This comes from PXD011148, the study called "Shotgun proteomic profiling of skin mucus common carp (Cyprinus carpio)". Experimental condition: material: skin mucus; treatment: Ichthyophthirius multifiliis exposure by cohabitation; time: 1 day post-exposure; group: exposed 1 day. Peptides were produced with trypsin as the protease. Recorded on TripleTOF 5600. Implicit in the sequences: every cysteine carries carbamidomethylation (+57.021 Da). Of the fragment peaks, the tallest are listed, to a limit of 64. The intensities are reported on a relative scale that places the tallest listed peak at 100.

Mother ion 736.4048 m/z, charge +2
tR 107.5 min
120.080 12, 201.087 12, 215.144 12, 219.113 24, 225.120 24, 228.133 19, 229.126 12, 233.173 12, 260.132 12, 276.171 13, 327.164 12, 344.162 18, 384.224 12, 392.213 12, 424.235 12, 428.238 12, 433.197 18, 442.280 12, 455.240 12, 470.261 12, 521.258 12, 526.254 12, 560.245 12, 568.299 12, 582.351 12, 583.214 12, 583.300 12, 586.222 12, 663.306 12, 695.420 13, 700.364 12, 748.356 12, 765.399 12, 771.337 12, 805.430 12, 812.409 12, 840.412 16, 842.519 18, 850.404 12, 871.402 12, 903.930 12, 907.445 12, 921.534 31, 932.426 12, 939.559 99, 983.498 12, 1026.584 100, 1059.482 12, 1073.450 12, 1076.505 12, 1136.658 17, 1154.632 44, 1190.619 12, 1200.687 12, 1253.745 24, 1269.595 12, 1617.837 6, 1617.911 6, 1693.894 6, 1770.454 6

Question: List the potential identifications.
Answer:
#1 FAVQSPFLFFIR | 99%

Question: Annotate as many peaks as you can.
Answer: y8 at 1026.584 | y7 at 939.559 | y9 at 1154.632 | b2 at 219.113 | y5 at 695.420 | imm F at 120.080 | y4 at 582.351

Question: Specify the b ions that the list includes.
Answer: b2.